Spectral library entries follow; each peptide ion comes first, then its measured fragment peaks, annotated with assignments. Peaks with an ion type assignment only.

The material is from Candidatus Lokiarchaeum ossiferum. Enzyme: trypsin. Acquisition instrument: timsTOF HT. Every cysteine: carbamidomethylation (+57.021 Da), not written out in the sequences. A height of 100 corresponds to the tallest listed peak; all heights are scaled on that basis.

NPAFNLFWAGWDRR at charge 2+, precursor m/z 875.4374
• 314.189 [7.7] "y2-NH3"
• 331.217 [100.0] "y2"
• 527.222 [8.5] "b5-NH3"
• 544.242 [8.9] "b5"
• 640.309 [17.0] "b6-NH3"
• 660.842 [9.2] "y10++"
• 672.324 [11.9] "y5-NH3"
• 760.393 [9.5] "y6"
• 804.404 [11.2] "b7"
• 818.414 [8.3] "y13++"
• 866.427 [35.5] "precursor-H2O++"
• 866.928 [67.3] "precursor-NH3++"
• 973.463 [9.7] "b8-NH3"
• 1076.505 [12.4] "y8-NH3"
• 1304.642 [7.8] "b11"
How sure: confident, 99%